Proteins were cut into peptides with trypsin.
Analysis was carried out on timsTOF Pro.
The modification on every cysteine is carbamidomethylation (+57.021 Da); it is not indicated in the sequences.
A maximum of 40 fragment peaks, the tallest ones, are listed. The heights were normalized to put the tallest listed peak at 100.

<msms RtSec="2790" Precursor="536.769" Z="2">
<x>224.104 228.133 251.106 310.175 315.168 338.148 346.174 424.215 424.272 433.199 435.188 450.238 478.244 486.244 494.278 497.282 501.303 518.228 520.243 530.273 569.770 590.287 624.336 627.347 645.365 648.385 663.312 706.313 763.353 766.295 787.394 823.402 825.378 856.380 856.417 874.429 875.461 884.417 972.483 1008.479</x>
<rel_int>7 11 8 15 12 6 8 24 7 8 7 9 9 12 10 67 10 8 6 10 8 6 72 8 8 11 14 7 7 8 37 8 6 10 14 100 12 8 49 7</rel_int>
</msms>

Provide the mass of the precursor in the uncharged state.
The value is 1071.523 Da, the product of (m/z − 1.00728) and 2.

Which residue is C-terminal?
K (lysine).

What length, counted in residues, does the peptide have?
9 residues long.

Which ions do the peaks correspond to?
228.133,int(IN)
310.175,y2
315.168,int(SIN)
424.215,y3
435.188,int(PSYS)
486.244,y8++
518.228,b5-H2O
624.336,y5
763.353,b7
787.394,y6
856.417,y7-H2O
874.429,y7

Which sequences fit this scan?
* TPSYSINYK [firm, 99%]